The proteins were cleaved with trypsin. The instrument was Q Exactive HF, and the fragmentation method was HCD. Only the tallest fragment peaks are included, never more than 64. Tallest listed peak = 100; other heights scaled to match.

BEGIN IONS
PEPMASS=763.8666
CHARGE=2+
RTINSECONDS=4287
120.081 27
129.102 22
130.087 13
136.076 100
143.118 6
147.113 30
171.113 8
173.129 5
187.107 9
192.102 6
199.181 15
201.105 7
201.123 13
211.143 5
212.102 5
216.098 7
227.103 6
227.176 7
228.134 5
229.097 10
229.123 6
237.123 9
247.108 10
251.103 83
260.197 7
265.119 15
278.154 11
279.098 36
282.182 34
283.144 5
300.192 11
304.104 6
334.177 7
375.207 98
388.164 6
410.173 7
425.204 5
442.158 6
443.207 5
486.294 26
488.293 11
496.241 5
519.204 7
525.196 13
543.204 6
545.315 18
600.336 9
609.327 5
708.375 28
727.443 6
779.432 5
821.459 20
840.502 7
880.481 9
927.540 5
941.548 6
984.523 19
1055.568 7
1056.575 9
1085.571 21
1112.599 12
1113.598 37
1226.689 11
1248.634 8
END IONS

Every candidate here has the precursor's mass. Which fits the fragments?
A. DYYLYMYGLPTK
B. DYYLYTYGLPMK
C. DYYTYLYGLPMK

C
Matches among the b and y ions: 5 for A, 10 for B and 13 for C.

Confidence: 99%
Labelled peaks: [(147.11, "y1"), (278.15, "y2"), (375.21, "y3"), (488.29, "y4"), (545.32, "y5"), (708.38, "y6"), (821.46, "y7"), (984.52, "y8"), (1085.57, "y9"), (1248.63, "y10"), (279.10, "b2"), (442.16, "b3"), (543.20, "b4"), (129.10, "y1-H2O"), (130.09, "y1-NH3"), (525.20, "b4-H2O"), (251.10, "a2"), (143.12, "internal-GL-CO"), (171.11, "internal-GL"), (211.14, "internal-LP"), (237.12, "internal-YT-CO"), (247.11, "internal-YT-H2O"), (265.12, "internal-YT"), (334.18, "internal-LYG"), (136.08, "immonium Y")]
Likely co-fragmented peptide: LLQSSNNVLNTNLTGLLAYDK (3+, m/z 764.41): b2 227.18, y3 425.20, y4 496.24, y5 609.33, y7 779.43, y8 880.48